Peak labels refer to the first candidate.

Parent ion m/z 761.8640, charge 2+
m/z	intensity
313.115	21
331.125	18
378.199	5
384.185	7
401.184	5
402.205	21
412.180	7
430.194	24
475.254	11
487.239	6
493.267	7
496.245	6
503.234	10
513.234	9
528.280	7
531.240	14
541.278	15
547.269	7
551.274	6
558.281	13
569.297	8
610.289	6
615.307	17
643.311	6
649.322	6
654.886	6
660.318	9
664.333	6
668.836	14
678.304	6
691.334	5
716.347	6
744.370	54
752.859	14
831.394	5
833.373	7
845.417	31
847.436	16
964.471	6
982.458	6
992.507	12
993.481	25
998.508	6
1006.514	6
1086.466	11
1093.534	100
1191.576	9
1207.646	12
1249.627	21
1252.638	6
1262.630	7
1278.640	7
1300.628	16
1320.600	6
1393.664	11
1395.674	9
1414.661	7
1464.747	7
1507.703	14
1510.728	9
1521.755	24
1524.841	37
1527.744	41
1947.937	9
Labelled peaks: 313.115 = b4-H2O, 331.125 = b4, 378.199 = y4, 412.180 = b5-H2O, 430.194 = b5, 475.254 = y5, 513.234 = b6-H2O, 531.240 = b6, 547.269 = y10^2, 558.281 = y6, 660.318 = y13-NH3^2, 668.836 = y13^2, 678.304 = b7, 744.370 = y7, 752.859 = p-H2O^2, 845.417 = y8, 1093.534 = y10, 1249.627 = y12
Candidates:
1. DASGVTFTWT[Dehydrated]PSSGK	0.90
Formula: C68H99N17O23
Error: +2.3 ppm
Cleavages seen: 10 of 14
From protein: Immunoglobulin heavy constant alpha 1 (IGHA1, P01876)
Location: 154-168
Species: Homo sapiens

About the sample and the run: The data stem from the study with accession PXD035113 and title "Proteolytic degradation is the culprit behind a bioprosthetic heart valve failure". The sample was sourced from Homo sapiens. The peptides result from digestion with trypsin. Data acquired on maXis.